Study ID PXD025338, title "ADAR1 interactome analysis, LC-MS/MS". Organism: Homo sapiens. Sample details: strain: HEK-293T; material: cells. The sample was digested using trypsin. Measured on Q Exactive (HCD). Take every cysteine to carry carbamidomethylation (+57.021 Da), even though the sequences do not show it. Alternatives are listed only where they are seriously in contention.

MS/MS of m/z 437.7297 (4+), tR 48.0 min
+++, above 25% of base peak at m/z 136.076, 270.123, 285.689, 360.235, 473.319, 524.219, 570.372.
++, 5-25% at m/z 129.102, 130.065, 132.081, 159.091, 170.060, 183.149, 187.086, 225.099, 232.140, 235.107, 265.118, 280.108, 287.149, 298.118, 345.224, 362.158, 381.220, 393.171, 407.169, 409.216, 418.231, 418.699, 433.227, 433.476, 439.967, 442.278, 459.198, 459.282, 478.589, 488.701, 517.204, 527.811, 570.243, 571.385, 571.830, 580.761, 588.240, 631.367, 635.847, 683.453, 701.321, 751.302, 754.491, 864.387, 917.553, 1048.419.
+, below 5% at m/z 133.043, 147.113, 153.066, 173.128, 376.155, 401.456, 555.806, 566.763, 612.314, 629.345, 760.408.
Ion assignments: y5 570.372, imm Y 136.076, y5^2+ 285.689, y3 360.235, b8-H2O^2+ 524.219, y4 473.319, prec-H2O^4+ 13C 433.476, prec-H2O^4+ 433.227, b9-H2O^2+ 580.761, b7-H2O^2+ 488.701, b6-H2O^2+ 407.169, b2-NH3 298.118, y12^3+ 478.589, y1-H2O 129.102, int. SH 225.099, imm W 159.091, int. YA 235.107, y11^2+ 635.847, int. SHYA 459.198, y10^3+ 381.220, y8^2+ 459.282, y7 754.491, b8-NH3 1048.419, a2 287.149, int. YESH 517.204, y6 683.453, y8 917.553, y9^2+ 527.811, y1 147.113
Candidate: QWYESHYALPLGRK
Assignment confidence: very strong, 99%
Calculated mass: 1746.8842 Da
Mass error: +3.1 ppm
Share of listed intensity explained: 65%
Bonds covered: 11 of 13
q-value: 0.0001
Protein's organism: Homo sapiens